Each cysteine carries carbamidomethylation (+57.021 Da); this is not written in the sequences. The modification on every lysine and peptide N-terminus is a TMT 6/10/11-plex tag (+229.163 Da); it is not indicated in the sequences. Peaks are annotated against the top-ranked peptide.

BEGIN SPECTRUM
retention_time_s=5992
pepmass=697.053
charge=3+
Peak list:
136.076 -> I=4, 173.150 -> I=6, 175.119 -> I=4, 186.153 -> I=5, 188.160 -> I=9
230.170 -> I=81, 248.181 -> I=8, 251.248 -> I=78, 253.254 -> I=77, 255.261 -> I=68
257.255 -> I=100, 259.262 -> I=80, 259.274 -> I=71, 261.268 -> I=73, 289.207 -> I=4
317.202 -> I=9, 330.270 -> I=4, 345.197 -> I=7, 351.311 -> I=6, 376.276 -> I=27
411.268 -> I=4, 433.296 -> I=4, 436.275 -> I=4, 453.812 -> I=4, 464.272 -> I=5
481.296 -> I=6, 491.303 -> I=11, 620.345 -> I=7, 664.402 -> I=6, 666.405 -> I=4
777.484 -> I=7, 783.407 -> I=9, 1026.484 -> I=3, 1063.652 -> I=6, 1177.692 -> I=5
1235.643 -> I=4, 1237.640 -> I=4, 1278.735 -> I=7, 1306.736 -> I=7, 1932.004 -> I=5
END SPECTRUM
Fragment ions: y1 (376.28); y2 (491.30); y3 (620.35); y4 (783.41); y6 (1026.48); b1 (317.20); b2 (464.27); b3 2+ (411.27); b5 (1063.65); b6 (1177.69); b7 (1306.74); a1 (289.21); a2 (436.28); imm Y (136.08); intact tag (230.17)
Ranking:
#1 SFKIENEYEDK (0.90)
Monoisotopic mass: 2088.1348 Da
Explained intensity: 22%
Bonds covered: 9 of 10
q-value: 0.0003
Organism: Mytilus galloprovincialis
Precursor neutral mass: 2088.137 Da

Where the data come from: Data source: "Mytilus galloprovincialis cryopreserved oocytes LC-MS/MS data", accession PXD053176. The sample analysed here came from Mytilus galloprovincialis. The digesting enzyme was trypsin. The mass spectrometer used for acquisition was LTQ Orbitrap Elite.